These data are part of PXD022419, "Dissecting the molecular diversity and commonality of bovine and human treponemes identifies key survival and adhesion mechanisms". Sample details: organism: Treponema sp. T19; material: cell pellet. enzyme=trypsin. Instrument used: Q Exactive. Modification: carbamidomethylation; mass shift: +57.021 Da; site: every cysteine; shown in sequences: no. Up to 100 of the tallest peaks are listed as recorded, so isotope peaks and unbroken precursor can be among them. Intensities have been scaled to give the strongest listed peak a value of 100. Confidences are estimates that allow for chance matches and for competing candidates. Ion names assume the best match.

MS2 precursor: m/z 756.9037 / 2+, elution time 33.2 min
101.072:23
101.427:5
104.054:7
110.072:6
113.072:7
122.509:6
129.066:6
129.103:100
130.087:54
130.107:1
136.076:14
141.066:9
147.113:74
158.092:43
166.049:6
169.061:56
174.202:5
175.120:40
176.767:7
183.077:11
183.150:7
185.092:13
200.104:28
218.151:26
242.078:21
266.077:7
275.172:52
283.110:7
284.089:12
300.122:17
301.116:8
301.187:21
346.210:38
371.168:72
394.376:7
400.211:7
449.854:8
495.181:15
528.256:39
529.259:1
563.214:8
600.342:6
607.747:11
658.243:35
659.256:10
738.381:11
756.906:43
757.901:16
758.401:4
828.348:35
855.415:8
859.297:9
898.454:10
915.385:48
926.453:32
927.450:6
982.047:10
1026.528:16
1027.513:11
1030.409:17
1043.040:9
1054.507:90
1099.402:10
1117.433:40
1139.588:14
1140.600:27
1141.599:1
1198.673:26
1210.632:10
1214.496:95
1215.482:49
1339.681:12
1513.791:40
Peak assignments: y1 +K (147.11), y2 +A (218.15), y3 +G (275.17), y4 +A (346.21), y12 (1198.67), b2 +AQ (200.10), b5 +DGR (528.26), b9 (926.45), b10 +Q (1054.51), y1-18 (129.10), y1-17 (130.09), b2-17 (183.08), a9 (898.45), p^2 (756.91), int QDG (301.12), immonium Q (101.07), immonium M (104.05), y1-18 M+1 (130.11), b5 M+1 (529.26), b9 M+1 (927.45)
Interpretation: AQDGRPIGMQIAGAK, probability 0.99
Modified residues: none; Elemental formula: C63H109N21O20S; Theoretical neutral mass: 1511.7878 Da; Error: +3.3 ppm; Share of listed intensity explained: 41%